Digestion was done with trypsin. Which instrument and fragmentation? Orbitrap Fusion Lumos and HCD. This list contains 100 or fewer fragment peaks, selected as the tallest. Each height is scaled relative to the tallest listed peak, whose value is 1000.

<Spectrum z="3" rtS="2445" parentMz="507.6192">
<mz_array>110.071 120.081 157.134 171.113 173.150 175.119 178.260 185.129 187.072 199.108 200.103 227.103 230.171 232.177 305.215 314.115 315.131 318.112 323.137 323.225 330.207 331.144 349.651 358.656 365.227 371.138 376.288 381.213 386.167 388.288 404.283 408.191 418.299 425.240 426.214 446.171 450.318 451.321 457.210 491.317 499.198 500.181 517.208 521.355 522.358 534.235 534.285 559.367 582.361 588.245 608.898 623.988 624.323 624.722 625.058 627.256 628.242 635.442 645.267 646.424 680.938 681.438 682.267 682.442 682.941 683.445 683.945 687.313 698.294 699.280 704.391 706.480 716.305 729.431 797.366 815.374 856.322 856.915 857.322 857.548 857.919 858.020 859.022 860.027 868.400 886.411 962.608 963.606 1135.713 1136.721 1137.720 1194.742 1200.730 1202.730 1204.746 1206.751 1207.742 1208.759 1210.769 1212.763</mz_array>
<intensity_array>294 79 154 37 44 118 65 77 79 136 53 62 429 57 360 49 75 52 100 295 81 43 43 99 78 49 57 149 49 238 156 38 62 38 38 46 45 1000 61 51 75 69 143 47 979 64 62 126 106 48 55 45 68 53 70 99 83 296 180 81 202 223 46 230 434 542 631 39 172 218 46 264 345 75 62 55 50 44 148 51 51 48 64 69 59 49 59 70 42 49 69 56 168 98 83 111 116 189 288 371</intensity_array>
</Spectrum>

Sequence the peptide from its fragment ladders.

A neutral mass of 1519.836 Da follows from the precursor at m/z 507.6192 with charge 3+.

Here is the y series, read from the C-terminus and starting from water plus a proton (19.018):
y1 451.321: +432.303 = K(+304.21)
y2 522.358: +71.037 = A
y3 635.442: +113.084 = L/I
y4 706.480: +71.038 = A
Last y -> MH+ (whole peptide): 814.36 = a gap, left open

b series | from N-terminus | start H+ (1.007):
b2 200.103: +199.096 = a gap consistent with A + Q
b3 331.144: +131.041 = M
b 517.208: +186.064 = a gap consistent with W, or A + D, or E + G
b 645.267: +128.059 = Q
b 716.305: +71.038 = A
b 815.374: +99.069 = V
b 886.411: +71.037 = A
Last b -> MH+ - H2O (whole peptide): 616.42 = a gap, left open

Putting the steps together: <gap 199.096>M<gap 186.064>QAVALAK(tmtpro). This is not a full sequence. Mass does not tell L from I, so L stands for either.

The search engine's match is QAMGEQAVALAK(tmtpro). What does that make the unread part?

QA weighs 199.096, for the gap of 199.096.
GE weighs 186.064, for the gap of 186.064.
Its calculated mass is 1519.835 Da, and the precursor gives 1519.836.

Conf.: 99%
Annotated peaks:
  200.10 b2
  305.22 tag ion
  314.12 b3-NH3
  315.13 GEQ internal
  318.11 MGE internal
  331.14 b3
  371.14 b4-NH3
  386.17 GEQA internal
  446.17 MGEQ internal
  451.32 y1
  499.20 b5-H2O
  500.18 b5-NH3
  517.21 b5
  522.36 y2
  627.26 b6-H2O
  628.24 b6-NH3
  635.44 y3
  645.27 b6
  698.29 b7-H2O
  699.28 b7-NH3
  706.48 y4
  716.31 b7
  797.37 b8-H2O
  815.37 b8
  868.40 b9-H2O
  886.41 b9